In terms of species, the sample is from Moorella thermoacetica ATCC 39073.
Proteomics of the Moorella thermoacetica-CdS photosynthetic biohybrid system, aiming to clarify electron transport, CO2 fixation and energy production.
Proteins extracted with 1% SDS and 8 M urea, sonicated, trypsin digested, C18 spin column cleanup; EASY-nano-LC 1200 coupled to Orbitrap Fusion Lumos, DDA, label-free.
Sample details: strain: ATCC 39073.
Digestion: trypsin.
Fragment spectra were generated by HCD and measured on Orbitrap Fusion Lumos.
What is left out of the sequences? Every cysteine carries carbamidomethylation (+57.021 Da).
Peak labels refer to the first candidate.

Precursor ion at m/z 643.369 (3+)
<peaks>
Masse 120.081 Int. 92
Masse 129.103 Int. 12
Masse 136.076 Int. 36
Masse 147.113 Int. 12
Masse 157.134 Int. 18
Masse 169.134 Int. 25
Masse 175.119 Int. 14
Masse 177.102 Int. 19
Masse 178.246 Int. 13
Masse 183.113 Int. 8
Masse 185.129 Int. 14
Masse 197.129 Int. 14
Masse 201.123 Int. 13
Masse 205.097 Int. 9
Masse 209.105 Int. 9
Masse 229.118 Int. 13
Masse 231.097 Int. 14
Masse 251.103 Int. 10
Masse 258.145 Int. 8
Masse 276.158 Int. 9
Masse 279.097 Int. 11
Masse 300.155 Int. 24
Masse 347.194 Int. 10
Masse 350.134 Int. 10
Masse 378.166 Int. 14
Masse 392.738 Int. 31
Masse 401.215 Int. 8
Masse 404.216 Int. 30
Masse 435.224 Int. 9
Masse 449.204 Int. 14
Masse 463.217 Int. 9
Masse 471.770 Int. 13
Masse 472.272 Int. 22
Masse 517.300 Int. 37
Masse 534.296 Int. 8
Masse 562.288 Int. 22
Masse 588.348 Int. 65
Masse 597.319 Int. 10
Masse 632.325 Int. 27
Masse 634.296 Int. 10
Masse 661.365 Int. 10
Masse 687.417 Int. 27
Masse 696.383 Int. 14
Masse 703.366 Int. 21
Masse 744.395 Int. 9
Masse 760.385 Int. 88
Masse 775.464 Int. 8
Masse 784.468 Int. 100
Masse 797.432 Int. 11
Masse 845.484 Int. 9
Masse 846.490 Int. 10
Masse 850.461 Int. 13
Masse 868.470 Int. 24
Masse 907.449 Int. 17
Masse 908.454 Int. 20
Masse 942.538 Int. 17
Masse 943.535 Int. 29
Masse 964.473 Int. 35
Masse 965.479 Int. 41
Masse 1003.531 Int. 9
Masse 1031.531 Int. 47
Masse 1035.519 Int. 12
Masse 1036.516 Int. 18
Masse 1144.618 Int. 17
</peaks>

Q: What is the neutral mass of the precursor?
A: 1927.085 Da, obtained as 3 × (m/z − 1.00728).

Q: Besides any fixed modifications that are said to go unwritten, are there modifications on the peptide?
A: No modification to report.

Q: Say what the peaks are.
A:
mz,ion
175.119,y(1) +R
588.348,y(6)
687.417,y(7) +V
784.468,y(8) +P
392.738,y(8)++
597.319,b(6)
696.383,b(7) +V
797.432,b(8) +T
868.470,b(9) +A
1031.531,b(10) +Y
1144.618,b(11) +L
850.461,b(9)-H2O
1003.531,a(10)
258.145,internal VGT
435.224,internal VTAY
120.081,immonium F
136.076,immonium Y

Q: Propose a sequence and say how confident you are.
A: AAFGLHVTAYLPVGTVGVR
Estimated confidence: 90%

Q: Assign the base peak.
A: Assignment for m/z 784.468: y(8), i.e. the last 8 residues (PVGTVGVR), charge 1+.